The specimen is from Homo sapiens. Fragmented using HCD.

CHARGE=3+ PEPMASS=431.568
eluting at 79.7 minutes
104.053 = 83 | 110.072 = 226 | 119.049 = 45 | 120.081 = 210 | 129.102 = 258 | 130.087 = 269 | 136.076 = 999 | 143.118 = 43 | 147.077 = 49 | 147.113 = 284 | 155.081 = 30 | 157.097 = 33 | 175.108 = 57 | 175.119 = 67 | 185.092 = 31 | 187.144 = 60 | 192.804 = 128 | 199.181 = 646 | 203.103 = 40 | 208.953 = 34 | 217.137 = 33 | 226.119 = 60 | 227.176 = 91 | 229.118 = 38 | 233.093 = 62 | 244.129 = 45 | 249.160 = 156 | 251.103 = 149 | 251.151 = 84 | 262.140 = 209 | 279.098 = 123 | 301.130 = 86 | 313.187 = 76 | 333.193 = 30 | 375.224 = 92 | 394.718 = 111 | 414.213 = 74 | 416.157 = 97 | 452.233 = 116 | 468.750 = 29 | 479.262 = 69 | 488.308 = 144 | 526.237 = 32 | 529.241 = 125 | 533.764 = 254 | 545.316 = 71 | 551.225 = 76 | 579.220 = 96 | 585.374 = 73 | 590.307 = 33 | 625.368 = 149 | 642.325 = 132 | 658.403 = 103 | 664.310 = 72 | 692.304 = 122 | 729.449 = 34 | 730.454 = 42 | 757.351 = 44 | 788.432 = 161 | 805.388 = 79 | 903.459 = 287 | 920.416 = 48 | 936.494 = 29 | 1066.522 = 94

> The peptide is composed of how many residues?
A total of 10 residues.

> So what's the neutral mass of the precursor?
The m/z less the proton mass (1.00728), all multiplied by 3, is 1291.682 Da.

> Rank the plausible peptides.
LIYDYHLIDK
Confidence: 99%

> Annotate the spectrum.
ion	m/z
y1	147.113
y2	262.140
y3	375.224
y4	488.308
y5	625.368
y5++	313.187
y6	788.432
y6++	394.718
y7	903.459
y7++	452.233
y8	1066.522
y8++	533.764
y9++	590.307
b2	227.176
b6	805.388
y1-H2O	129.102
y1-NH3	130.087
y2-H2O	244.129
a2	199.181
internal ID	229.118
internal YD-CO	251.103
internal HL	251.151
internal YD	279.098
internal YH	301.130
internal YHL	414.213
internal DYH	416.157
internal HLID	479.262
internal DYHL	529.241
internal YDYH	579.220
H immonium	110.072
Y immonium	136.076

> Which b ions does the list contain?
b2 and b6.